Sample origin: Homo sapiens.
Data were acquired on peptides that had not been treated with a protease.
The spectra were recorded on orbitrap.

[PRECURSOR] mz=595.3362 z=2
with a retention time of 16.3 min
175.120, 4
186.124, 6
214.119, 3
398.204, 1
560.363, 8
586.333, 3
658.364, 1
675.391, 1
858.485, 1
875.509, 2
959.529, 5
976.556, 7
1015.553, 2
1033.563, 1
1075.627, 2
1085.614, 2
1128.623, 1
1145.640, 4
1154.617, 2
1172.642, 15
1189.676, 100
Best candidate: NVTTVDTKRR
Posterior probability: 0.99
PTMs: none | Elemental formula: C48H88N18O17 | Calculated mass: 1188.6575 Da | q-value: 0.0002 | Protein: Chloride intracellular channel protein 1 (CLIC1, O00299) | Position in protein: 42-51 | Precursor neutral mass: 1188.658 Da
Fragment annotation:
175.120, 4 = y1
186.124, 6 = a2
214.119, 3 = b2
398.204, 1 = b4-H2O
560.363, 8 = y4
586.333, 3 = parent-H2O++
658.364, 1 = y5-NH3
675.391, 1 = y5
858.485, 1 = y7-NH3
875.509, 2 = y7
959.529, 5 = y8-NH3
976.556, 7 = y8
1015.553, 2 = b9
1033.563, 1 = ?
1075.627, 2 = y9
1085.614, 2 = ?
1128.623, 1 = ?
1145.640, 4 = ?
1154.617, 2 = ?
1172.642, 15 = ?
1189.676, 100 = ?